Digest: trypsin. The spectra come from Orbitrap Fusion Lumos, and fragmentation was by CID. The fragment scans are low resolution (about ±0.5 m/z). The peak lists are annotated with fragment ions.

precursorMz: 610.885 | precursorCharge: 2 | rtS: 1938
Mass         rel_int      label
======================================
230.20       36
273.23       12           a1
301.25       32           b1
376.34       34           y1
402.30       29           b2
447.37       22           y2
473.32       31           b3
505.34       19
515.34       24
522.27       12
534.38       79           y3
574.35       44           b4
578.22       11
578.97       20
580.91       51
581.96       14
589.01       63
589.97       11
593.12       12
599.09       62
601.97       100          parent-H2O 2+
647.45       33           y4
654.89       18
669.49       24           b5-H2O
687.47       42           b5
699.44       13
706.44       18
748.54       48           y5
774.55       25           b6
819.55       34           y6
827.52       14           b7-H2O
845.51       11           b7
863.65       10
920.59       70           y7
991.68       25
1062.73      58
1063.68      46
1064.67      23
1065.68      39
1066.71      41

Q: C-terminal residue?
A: Residue: lysine (K).

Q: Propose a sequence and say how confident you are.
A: [TMT6plex]-ATATISAK[TMT6plex]
Chance of being right: 99%
Next best: none